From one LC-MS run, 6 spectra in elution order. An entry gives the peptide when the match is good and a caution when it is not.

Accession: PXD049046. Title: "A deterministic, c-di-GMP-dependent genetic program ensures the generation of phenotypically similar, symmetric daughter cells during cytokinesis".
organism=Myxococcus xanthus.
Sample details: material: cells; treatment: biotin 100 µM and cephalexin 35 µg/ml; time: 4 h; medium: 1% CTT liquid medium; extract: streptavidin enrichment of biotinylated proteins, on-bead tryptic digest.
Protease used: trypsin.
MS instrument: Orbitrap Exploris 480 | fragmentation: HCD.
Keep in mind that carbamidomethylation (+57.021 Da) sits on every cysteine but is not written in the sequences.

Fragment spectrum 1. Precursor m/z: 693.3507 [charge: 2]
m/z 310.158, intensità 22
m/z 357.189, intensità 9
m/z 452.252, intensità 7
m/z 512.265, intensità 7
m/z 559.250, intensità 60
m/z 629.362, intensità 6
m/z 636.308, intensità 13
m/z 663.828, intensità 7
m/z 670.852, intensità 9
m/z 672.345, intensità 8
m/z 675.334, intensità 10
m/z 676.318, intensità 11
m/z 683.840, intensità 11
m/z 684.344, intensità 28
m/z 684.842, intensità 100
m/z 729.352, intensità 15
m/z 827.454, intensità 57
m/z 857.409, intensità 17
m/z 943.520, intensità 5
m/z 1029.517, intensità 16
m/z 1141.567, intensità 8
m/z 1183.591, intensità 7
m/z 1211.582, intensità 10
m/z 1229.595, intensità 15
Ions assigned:
- y5, 827.454
- y7 +SD, 1029.517
- y9 +AE, 1229.595
- b3 +RAE, 357.189
- b5 +SD, 559.250
- b7 +AV, 729.352
- b8 +Q, 857.409
- b9 +K[Biotin], 1211.582
- y2-NH3, 512.265
- a9, 1183.591
- precursor-H2O 2+, 684.344
- precursor-NH3 2+, 684.842
Plausible peptides:
1. RAESDAVQK[Biotin]R: probable, 90%
Chemical formula: C56H96N20O19S
Calculated mass: 1384.6881 Da
Mass error: -0.9 ppm
Precursor neutral mass: 1384.687 Da

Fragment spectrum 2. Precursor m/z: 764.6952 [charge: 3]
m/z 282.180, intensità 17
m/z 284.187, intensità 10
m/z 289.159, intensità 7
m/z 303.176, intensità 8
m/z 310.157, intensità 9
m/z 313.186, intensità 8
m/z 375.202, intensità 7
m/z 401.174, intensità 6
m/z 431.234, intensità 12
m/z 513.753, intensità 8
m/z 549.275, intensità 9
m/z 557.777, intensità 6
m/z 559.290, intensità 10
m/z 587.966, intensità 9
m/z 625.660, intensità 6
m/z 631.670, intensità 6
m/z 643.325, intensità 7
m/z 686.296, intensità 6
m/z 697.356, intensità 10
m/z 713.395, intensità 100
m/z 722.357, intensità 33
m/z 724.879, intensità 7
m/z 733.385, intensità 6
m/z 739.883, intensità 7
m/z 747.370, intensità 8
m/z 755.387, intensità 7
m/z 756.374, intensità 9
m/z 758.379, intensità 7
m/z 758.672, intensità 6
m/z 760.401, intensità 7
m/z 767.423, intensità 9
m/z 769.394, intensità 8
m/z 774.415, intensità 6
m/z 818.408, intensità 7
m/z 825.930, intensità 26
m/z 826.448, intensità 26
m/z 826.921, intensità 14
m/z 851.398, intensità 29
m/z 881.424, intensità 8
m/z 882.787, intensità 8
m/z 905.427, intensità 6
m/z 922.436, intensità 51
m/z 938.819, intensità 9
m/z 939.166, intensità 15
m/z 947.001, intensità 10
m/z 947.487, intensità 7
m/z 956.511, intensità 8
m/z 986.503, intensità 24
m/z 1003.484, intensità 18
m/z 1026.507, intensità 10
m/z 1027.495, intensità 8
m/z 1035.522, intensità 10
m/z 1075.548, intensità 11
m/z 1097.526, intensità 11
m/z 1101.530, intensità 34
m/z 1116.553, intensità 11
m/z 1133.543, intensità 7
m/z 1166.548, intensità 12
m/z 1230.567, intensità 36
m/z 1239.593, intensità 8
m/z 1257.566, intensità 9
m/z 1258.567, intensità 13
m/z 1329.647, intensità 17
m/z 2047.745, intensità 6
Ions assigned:
- y3 +AGR, 303.176
- y4 +Q, 431.234
- y5 +Q, 559.290
- y6 +Y, 722.357
- y7 +E, 851.398
- y8 +A, 922.436
- y9 +I, 1035.522
- b5, 767.423
- b8 +SGD, 1026.507
- b8 2+, 513.753
- b9 +A, 1097.526
- b9 2+, 549.275
- b10 +C, 1257.566
- y8-NH3, 905.427
- b5-H2O 2+, 375.202
- b10 isotope, 1258.567
Plausible peptides:
1. IGELK[Biotin]SGDACIAEYQQAGR: likely, 75%
Precursor neutral mass: 2291.064 Da

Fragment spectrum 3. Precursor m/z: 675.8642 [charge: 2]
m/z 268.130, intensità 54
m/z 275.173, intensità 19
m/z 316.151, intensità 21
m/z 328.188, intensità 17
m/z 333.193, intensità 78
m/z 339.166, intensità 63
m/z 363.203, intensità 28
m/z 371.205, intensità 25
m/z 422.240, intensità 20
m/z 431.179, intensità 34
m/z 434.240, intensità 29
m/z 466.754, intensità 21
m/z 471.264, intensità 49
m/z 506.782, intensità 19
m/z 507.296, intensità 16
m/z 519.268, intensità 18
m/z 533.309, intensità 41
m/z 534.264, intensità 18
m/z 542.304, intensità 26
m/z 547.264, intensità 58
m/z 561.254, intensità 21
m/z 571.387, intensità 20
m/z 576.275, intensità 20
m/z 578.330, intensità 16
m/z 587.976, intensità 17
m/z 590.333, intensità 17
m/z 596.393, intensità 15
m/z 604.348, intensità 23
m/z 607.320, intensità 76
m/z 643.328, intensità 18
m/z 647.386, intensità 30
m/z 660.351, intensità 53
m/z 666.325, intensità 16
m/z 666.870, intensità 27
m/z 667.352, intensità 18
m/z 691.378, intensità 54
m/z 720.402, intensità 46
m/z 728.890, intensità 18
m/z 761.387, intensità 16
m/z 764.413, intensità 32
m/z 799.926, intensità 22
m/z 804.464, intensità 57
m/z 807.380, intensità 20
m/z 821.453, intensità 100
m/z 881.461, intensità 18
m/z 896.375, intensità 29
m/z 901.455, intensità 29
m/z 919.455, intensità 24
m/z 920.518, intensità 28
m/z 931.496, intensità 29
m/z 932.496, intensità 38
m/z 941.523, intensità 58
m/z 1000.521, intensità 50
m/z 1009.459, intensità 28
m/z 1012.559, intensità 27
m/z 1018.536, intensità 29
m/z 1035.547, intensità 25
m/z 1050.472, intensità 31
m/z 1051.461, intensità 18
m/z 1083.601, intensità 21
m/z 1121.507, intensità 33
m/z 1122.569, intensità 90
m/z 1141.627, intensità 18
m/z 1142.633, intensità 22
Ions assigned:
- y2 +WK, 333.193
- y4 +TV, 533.309
- y5 +G, 590.333
- y6 +T, 691.378
- y7 +I, 804.464
- y8 +H, 941.523
- y8 2+, 471.264
- y9 +A, 1012.559
- y9 2+, 506.782
- y10 +A, 1083.601
- y10 2+, 542.304
- b3 +AD[Dehydrated]V, 268.130
- b4 +A, 339.166
- b6 +AH, 547.264
- b7 +I, 660.351
- b8 +T, 761.387
- b10 +GT, 919.455
- b11 +V, 1018.536
- b10-H2O, 901.455
- b11-H2O, 1000.521
- a6, 519.268
- precursor-NH3 2+, 667.352
Plausible peptides:
1. AD[Dehydrated]VAAHITGTVWK: probable, 85%
Chemical formula: C62H95N17O17
Calculated mass: 1349.7092 Da
Mass error: +3.4 ppm
Species: Myxococcus xanthus
Precursor neutral mass: 1349.714 Da

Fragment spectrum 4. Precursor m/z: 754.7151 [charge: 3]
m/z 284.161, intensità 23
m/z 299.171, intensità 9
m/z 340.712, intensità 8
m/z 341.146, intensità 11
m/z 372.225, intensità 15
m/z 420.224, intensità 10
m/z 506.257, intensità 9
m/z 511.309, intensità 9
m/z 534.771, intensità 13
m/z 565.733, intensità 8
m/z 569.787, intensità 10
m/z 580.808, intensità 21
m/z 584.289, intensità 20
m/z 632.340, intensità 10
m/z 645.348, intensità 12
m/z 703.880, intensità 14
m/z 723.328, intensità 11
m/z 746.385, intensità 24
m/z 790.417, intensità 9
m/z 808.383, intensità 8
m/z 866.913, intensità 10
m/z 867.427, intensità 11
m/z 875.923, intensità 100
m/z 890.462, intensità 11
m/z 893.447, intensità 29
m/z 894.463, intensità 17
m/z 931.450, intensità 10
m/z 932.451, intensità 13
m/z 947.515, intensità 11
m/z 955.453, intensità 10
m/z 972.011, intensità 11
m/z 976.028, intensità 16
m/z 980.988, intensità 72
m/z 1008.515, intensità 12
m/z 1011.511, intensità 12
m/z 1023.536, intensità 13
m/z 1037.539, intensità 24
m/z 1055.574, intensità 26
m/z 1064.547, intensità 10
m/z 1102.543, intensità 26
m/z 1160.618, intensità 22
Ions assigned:
- y3 +PQK, 372.225
- y5 +WS, 645.348
- y6 +T, 746.385
- y7 +F, 893.447
- y10 +PGI, 1160.618
- y10 2+, 580.808
- y15 2+, 875.923
- y16 2+ +L, 932.451
- y17 2+ +P, 980.988
- y18 2+ +L, 1037.539
- b10, 1102.543
- y15-H2O 2+, 866.913
- y15-NH3 2+, 867.427
- b3-H2O, 284.161
Plausible peptides:
1. TSLPLPQDVEPGIFTWSPQK, carrying a sodium ion in place of a proton (+21.982 Da) at an undetermined site: possible, 40%
Precursor neutral mass: 2261.123 Da

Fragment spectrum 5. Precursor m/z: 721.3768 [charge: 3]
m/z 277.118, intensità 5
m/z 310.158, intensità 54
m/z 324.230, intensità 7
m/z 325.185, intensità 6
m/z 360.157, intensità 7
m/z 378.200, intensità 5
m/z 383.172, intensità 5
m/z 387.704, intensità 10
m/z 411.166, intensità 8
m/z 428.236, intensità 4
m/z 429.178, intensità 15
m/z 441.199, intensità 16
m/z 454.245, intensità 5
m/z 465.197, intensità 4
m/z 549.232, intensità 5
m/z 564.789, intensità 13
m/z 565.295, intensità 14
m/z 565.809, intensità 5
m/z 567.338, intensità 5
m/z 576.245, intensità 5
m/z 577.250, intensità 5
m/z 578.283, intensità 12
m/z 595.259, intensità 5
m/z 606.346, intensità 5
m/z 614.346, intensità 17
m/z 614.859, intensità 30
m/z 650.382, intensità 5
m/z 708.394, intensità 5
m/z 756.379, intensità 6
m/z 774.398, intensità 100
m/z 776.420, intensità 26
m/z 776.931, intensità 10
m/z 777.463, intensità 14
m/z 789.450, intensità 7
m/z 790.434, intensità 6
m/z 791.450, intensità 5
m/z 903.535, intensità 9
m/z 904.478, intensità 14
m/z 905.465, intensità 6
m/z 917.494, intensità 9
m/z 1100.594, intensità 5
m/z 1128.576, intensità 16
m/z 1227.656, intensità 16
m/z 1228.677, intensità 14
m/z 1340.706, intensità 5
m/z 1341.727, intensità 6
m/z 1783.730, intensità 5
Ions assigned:
- y4, 378.200
- y6 +AE, 578.283
- y8 +PV, 774.398
- y8 2+, 387.704
- y9 +K[Biotin], 1128.576
- y9 2+, 564.789
- y10 +V, 1227.656
- y11 +I, 1340.706
- b2 +EF, 277.118
- b4 +TS, 465.197
- y8-H2O, 756.379
- b3-H2O, 360.157
- int. PLI, 324.230
- y9 2+ isotope, 565.295
Plausible peptides:
1. EFTSFPLIVK[Biotin]PVAEGSSK: possible, 40%
Precursor neutral mass: 2161.109 Da

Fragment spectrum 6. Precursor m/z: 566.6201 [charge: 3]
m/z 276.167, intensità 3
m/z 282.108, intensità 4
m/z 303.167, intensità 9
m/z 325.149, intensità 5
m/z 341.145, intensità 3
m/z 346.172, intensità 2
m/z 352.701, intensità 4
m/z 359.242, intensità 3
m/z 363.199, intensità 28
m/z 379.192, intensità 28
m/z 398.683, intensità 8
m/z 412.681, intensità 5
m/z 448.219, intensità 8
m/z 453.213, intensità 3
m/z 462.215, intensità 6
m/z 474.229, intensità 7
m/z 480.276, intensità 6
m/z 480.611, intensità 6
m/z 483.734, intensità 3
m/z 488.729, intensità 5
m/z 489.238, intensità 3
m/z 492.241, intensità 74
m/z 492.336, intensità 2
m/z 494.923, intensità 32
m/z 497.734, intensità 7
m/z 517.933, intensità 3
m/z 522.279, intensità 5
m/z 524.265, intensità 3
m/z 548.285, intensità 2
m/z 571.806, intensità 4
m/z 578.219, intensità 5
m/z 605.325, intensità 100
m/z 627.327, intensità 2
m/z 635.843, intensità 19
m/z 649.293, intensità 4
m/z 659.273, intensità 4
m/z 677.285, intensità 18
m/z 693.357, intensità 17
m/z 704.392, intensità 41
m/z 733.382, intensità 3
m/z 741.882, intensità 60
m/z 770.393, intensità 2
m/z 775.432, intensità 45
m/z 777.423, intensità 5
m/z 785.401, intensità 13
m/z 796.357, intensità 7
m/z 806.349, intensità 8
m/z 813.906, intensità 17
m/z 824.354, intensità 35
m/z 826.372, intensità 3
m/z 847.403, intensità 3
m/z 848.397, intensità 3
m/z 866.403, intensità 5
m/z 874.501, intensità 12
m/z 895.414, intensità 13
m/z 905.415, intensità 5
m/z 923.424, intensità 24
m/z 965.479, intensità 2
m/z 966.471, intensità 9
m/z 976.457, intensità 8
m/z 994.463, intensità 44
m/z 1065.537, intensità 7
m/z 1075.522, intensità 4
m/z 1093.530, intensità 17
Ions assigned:
- y2 +TR, 276.167
- y3 +S, 363.199
- y4 +E, 492.241
- y5 +L, 605.325
- y5 2+, 303.167
- y6 +V, 704.392
- y6 2+, 352.701
- y7 +A, 775.432
- y8 +V, 874.501
- y12 2+, 693.357
- y13 2+ +P, 741.882
- y13 3+, 494.923
- y14 2+ +S, 785.401
- y15 2+ +G, 813.906
- b6, 578.219
- b7 +V, 677.285
- b8 +F, 824.354
- b9 +V, 923.424
- b10 +A, 994.463
- b11 +V, 1093.530
- y3-NH3, 346.172
- y4-H2O, 474.229
- b7-H2O, 659.273
- b8-H2O, 806.349
- b9-H2O, 905.415
- b10-H2O, 976.457
- b11-H2O, 1075.522
- a7, 649.293
- a8, 796.357
- a10, 966.471
- a11, 1065.537
Plausible peptides:
1. AGSPDQVFVAVLESTR and a sodium ion in place of a proton (+21.982 Da), position not fixed by the fragments: probable, 90%
Precursor neutral mass: 1696.838 Da